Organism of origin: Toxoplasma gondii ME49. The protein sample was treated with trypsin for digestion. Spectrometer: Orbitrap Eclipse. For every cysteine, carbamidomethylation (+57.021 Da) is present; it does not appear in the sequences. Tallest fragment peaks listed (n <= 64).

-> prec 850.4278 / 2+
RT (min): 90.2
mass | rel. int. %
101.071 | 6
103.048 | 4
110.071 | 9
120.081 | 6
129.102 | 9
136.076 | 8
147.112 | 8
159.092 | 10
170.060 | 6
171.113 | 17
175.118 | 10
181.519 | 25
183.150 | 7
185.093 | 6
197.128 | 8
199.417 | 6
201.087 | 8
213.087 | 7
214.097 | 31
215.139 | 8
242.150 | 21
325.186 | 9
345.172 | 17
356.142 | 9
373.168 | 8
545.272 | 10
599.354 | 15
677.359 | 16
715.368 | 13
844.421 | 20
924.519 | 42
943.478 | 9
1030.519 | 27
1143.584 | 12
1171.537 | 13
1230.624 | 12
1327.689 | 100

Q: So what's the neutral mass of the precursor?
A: 1698.841 Da, found by subtracting 1.00728 from the m/z and multiplying the difference by 2.

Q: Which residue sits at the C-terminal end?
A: R (arginine).

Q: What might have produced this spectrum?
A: WWPSLSVEAVSGPER
Confidence: very high
Alternative assignments: nothing close

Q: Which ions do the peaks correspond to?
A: imm(W) (159.09) | internal AV (171.11) | y1 (175.12) | internal PS (185.09) | internal EA (201.09) | a2 (345.17) | b2 (373.17) | y5 (545.27) | y7 (715.37) | y8 (844.42) | y9 (943.48) | y10 (1030.52) | y11 (1143.58) | y12 (1230.62) | y13 (1327.69)

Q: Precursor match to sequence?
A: A theoretical m/z of 850.4256 puts the error at +2.6 ppm.

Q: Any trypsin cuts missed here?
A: No missed cleavages.